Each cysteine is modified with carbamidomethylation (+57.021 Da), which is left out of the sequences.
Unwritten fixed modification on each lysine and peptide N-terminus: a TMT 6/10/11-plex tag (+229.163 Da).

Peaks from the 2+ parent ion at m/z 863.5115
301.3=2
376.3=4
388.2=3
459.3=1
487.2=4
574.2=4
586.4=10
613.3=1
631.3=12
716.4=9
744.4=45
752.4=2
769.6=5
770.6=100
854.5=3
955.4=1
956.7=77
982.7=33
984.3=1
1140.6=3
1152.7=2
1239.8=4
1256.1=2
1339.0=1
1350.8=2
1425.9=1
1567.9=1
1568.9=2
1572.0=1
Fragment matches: b1+ 301.3 | y1+ 376.3 | b2+ 388.2 | a3+ 459.3 | b3+ 487.2 | b4+ 574.2 | y3+ 586.4 | b5-H2O+ 613.3 | b5+ 631.3 | a6+ 716.4 | b6+ 744.4 | y5-H2O+ 752.4 | y5+ 770.6 | prec-H2O++ 854.5 | b8+ 956.7 | y7+ 982.7 | b10+ 1140.6 | y9+ 1152.7 | y10+ 1239.8 | b12+ 1350.8
Possible identities:
* ASVSGIPDPSPLK [0.99]
Modifications: only the fixed ones; Formula: C72[13C]8H134N16[15N]2O23; Precursor error: +0.4 ppm; Bond coverage: 9 of 12; Protein match: Uncharacterized protein (PAPYR_757, A0ABQ8UYV0); Protein positions: 661-673; Precursor neutral mass: 1725.008 Da

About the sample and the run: Sample from Paratrimastix pyriformis. The protein sample was treated with trypsin for digestion. Acquisition details: instrument Orbitrap Fusion, fragmentation CID. Fragments were measured at unit resolution, so match them within 0.5 m/z.